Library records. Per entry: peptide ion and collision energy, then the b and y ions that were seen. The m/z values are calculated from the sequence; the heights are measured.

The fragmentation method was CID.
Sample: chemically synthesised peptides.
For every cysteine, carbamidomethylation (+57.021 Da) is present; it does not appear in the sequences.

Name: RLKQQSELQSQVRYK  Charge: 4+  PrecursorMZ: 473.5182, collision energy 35
147.1128[36] y1
189.1201[12] y4 3+
199.6473[12] b3 2+
233.6423[36] y3 2+
263.6766[83] b4 2+
270.1924[262] b2
283.1765[59] y4 2+
310.1761[178] y2
327.7059[107] b5 2+
347.2057[71] y5 2+
371.2219[143] b6 2+
384.2120[71] y9 3+
390.7218[262] y6 2+
398.2874[452] b3
400.2228[226] b10 3+
413.2227[48] y10 3+
435.7432[416] b7 2+
454.7511[143] y7 2+
455.9089[250] y11 3+
466.2773[262] y3
475.9318[12] b12 3+
492.2853[678] b8 2+
498.5951[48] y12 3+
511.2931[452] y8 2+
526.3460[214] b4
527.9655[773] b13 3+
541.2934[48] y13 3+
556.3146[321] b9 2+
565.3456[999] y4
575.8144[345] y9 2+
578.9881[59] y14 3+
582.3199[285] b14 3+
599.8306[238] b10 2+
619.3304[559] y10 2+
654.4045[107] b5
663.8599[143] b11 2+
683.3597[262] y11 2+
693.4042[274] y5
713.3940[24] b12 2+
741.4366[24] b6
747.3890[83] y12 2+
780.4363[559] y6
791.4446[36] b13 2+
811.4365[24] y13 2+
867.9785[12] y14 2+
870.4792[36] b7
908.4948[36] y7
983.5632[24] b8

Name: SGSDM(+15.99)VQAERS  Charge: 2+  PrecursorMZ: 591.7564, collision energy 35
232.0928[30] b3
262.1510[300] y2
345.1825[10] y6 2+
347.1198[90] b4
391.1936[250] y3
418.7002[10] y7 2+
462.2307[679] y4
476.2137[160] y8 2+
494.1552[100] b5
519.7297[260] y9 2+
539.2351[999] b10 2+
548.2404[110] y10 2+
689.3577[270] y6
721.2821[280] b7
792.3193[120] b8
836.3931[190] y7
921.3618[200] b9
951.4200[90] y8
1038.4520[20] y9

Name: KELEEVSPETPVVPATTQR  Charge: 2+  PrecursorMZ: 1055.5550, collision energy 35
371.2289[20] b3
404.2252[20] y3
500.2715[30] b4
505.2729[20] y4
576.3100[20] y5
599.8250[10] y11 2+
629.3141[60] b5
673.3628[989] y6
728.3825[230] b6
772.4312[100] y7
815.4146[290] b7
912.4673[20] b8
926.9862[20] y17 2+
968.5524[569] y9
991.5074[90] y18 2+
1041.5099[90] b9
1069.6000[170] y10
1142.5576[250] b10
1198.6426[60] y11
1295.6954[999] y12
1338.6787[90] b12
1382.7274[729] y13
1437.7472[619] b13
1481.7958[150] y14
1605.8370[20] b15
1610.8384[70] y15
1706.8848[10] b16
1739.8810[30] y16
1852.9651[10] y17
1935.9910[20] b18

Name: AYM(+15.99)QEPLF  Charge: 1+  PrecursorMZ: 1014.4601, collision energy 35
376.2231[40] y3
382.1431[30] b3
505.2657[30] y4
510.2017[50] b4
633.3243[40] y5
639.2443[999] b5
736.2971[30] b6
780.3597[60] y6
849.3811[480] b7

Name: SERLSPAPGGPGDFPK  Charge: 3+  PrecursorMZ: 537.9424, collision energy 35
330.6712[50] y6 2+
335.6796[10] b6 2+
359.1819[30] y7 2+
371.1981[220] b7 2+
391.2340[10] y3
419.7245[90] b8 2+
436.2191[999] y9 2+
448.2352[80] b9 2+
476.7460[210] b10 2+
520.2640[70] y11 2+
525.2723[30] b11 2+
573.2991[20] b5
611.2966[20] b13 2+
660.3351[90] y6
684.8307[30] b14 2+
717.3566[50] y7
733.3572[20] b15 2+
741.3890[579] b7
762.8939[40] y15 2+
774.3781[60] y8
871.4308[140] y9
895.4632[10] b9
952.4847[20] b10

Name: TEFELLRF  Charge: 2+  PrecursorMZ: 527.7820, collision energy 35
166.0863[50] y1
231.0975[320] b2
322.1874[200] y2
378.1660[80] b3
412.7369[150] y6 2+
435.2714[180] y3
445.2425[589] b7 2+
477.2582[40] y7 2+
507.2086[110] b4
548.3555[150] y4
620.2926[90] b5
677.3981[210] y5
733.3767[200] b6
824.4665[999] y6
889.4778[290] b7

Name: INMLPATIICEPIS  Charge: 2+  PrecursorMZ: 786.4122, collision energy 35
316.1867[50] y3
359.1747[100] b3
445.2293[30] y4
472.2588[180] b4
605.2599[160] y5
640.3487[60] b6
718.3440[999] y6
741.3964[220] b7
831.4280[180] y7
854.4804[769] b8
932.4758[80] y8
967.5645[160] b9
1003.5129[10] y9
1100.5657[569] y10
1127.5951[50] b10
1213.6497[20] y11
1256.6377[90] b11

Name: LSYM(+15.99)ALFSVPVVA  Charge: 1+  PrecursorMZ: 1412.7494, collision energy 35
582.2592[83] b5
695.3433[50] b6
718.4134[33] y7
842.4117[183] b7
929.4437[50] b8
1028.5121[999] b9
1224.6333[83] b11
1323.7018[200] b12

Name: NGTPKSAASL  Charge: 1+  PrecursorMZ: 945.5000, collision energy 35
448.2402[10] y5
498.2671[30] b5
576.3351[20] y6
585.2991[70] b6
656.3362[170] b7
673.3879[999] y7
727.3734[300] b8
774.4356[60] y8
814.4053[300] b9
831.4570[60] y9

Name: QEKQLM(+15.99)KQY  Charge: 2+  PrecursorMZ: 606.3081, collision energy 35
293.1387[400] y4 2+
310.1397[200] y2
438.2347[400] y3
477.7575[400] y7 2+
515.7711[999] b8 2+
902.4764[400] b7

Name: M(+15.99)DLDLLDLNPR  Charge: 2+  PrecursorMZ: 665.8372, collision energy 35
263.0696[170] b2
272.1717[470] y2
376.1537[320] b3
386.2146[629] y3
491.1806[370] b4
499.2987[360] y4
534.8060[60] y9 2+
604.2647[440] b5
614.3256[999] y5
717.3488[470] b6
727.4097[889] y6
832.3757[240] b7
840.4938[380] y7
945.4598[380] b8
955.5208[629] y8
1059.5027[350] b9
1068.6047[150] y9
1156.5554[10] b10
1183.6317[20] y10

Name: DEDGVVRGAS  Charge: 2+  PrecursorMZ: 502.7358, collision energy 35
234.1084[34] y3
245.0768[284] b2
360.1038[136] b3
380.7010[34] y8 2+
386.1852[34] b7 2+
390.2096[329] y4
414.6960[57] b8 2+
417.1252[114] b4
445.2223[148] y9 2+
450.2145[590] b9 2+
489.2780[999] y5
516.1936[329] b5
588.3464[284] y6
615.2620[261] b6
645.3679[329] y7
760.3948[511] y8
771.3632[193] b7
828.3846[34] b8
899.4218[261] b9

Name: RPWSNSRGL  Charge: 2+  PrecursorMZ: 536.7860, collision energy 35
189.1234[38] y2
216.6319[19] y4 2+
254.1611[113] b2
432.2565[38] y4
440.2405[57] b3
442.7279[415] b7 2+
458.7354[151] y8 2+
471.2386[490] b8 2+
527.2725[999] b4
546.2994[19] y5
633.3315[57] y6
641.3154[94] b5
728.3475[75] b6
819.4108[75] y7
916.4636[358] y8